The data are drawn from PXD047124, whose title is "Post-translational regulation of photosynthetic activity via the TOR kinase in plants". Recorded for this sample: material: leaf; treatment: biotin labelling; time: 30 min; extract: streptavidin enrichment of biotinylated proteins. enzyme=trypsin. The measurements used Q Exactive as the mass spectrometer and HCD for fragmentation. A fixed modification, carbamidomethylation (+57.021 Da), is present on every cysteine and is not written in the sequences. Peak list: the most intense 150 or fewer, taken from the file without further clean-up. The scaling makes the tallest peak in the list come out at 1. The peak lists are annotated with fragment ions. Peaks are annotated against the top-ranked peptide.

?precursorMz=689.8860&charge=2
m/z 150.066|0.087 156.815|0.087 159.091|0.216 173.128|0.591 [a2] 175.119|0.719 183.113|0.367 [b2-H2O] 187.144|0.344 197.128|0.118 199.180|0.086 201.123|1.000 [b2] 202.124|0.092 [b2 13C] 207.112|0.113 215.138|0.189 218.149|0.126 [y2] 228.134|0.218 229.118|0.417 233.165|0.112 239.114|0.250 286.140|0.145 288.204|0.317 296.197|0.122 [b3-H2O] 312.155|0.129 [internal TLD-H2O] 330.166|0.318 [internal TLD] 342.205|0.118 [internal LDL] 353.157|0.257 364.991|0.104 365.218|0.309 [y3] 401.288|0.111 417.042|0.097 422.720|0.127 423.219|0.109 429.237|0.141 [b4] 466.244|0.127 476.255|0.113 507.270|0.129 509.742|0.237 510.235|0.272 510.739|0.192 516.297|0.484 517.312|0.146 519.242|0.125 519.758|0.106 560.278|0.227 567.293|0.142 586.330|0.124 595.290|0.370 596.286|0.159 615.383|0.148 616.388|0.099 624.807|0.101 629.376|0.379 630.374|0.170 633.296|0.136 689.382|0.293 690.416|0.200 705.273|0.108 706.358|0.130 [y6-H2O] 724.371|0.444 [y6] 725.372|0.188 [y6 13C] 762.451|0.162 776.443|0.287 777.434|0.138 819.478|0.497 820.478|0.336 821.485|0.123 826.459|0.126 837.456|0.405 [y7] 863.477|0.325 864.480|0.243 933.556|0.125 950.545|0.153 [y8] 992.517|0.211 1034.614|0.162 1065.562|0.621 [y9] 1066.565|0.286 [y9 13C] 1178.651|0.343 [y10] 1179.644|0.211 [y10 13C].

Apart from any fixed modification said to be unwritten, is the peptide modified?
No, none.

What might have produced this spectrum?
VTLDLIEMVFAK (prob. 99%)

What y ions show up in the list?
y2, y3, y6, y7, y8, y9 and y10.

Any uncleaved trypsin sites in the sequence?
No, none.